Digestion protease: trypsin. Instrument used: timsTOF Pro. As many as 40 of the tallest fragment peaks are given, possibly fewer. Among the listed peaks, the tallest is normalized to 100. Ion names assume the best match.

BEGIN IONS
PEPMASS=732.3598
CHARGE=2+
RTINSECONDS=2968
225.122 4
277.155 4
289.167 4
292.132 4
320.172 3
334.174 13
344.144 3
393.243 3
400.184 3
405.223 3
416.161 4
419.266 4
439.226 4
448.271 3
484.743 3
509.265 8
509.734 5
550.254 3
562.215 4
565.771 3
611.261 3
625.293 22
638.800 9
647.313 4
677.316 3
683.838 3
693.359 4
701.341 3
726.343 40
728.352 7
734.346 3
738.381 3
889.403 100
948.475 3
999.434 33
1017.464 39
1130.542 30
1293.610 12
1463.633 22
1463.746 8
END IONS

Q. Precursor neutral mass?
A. 1462.705 Da, found by subtracting 1.00728 from the m/z and multiplying the difference by 2.

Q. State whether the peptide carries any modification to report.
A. Negative.

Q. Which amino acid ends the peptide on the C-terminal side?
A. Arginine [R].

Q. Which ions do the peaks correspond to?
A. 439.226 [y3+ +TYR], 625.293 [y5+ +DA], 726.343 [y6+ +T], 889.403 [y7+ +Y], 1017.464 [y8+ +Q], 1130.542 [y9+ +L], 565.771 [y9++], 1293.610 [y10+ +Y], 647.313 [y10++], 334.174 [b3+ +AVY], 738.381 [b6+ +LQY], 320.172 [y2-H2O+], 999.434 [y8-H2O+], 638.800 [y10-NH3++], 277.155 [int. YL]

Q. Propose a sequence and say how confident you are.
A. AVYLQYTDATYR
Chance of being right: 99%

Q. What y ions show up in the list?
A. y3, y5, y6, y7, y8, y9 and y10.